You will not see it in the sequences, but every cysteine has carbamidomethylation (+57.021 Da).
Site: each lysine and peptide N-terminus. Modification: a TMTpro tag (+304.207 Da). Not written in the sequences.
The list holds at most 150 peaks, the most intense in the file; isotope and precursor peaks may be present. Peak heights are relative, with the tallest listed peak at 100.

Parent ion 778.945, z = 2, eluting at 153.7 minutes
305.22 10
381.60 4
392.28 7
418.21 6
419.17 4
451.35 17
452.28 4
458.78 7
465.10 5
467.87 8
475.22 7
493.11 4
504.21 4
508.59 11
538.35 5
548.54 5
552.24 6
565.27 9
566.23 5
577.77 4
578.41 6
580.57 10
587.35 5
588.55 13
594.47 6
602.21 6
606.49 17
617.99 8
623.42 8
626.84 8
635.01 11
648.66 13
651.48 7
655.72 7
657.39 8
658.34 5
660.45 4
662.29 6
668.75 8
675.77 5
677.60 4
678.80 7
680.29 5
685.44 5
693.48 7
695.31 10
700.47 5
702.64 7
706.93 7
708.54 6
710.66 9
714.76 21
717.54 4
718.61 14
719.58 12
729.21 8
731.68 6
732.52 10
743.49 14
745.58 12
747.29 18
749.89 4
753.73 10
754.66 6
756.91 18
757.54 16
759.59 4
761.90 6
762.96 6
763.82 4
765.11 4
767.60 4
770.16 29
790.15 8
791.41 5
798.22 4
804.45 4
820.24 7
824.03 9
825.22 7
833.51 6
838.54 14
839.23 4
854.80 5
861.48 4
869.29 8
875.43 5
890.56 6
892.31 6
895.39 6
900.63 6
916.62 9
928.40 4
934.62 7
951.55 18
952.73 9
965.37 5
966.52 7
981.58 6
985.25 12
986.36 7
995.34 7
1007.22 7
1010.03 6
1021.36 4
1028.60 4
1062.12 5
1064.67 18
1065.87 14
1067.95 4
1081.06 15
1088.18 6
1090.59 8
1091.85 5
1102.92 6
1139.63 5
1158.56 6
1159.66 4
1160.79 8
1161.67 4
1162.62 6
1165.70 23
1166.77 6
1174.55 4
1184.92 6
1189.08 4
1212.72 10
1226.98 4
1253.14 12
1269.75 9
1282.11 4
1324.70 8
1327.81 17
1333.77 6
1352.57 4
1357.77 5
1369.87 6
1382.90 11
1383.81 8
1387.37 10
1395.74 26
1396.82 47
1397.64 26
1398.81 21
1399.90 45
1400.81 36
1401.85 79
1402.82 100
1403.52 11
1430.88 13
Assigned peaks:
mz,ion
392.28,b(1)
578.41,a(3)
588.55,b(3)-H2O
606.49,b(3)
623.42,y(5)
719.58,b(4)
770.16,precursor-H2O++
833.51,b(5)
838.54,y(7)
916.62,b(6)-H2O
934.62,b(6)
951.55,y(8)
952.73,y(8) M+1
1064.67,y(9)
1065.87,y(9) M+1
1165.70,y(10)
1166.77,y(10) M+1
1212.72,b(8)
1269.75,b(9)
1382.90,b(10)
1383.81,b(10) M+1
Suggested sequence: STLLNTMFGLR
Conf.: high, 99%
Modified residues: only the fixed ones
Elemental formula: C63[13C]7H118N16[15N]2O19S
Calculated mass: 1555.8717 Da
Explained intensity: 17%
Bond coverage: 9 of 10
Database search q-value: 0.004
Protein's organism: Homo sapiens

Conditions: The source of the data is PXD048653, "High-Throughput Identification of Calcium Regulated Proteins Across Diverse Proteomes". Organism of origin: Homo sapiens. Sample conditions: strain: HEK293T; material: cell lysate, soluble fraction after heating; treatment: thermal gradient 42-62 °C (PISA); fraction: 2. Proteolysis was carried out with trypsin. Note that the data were acquired on Orbitrap Eclipse with CID fragmentation. Fragment tolerance: 0.5 m/z.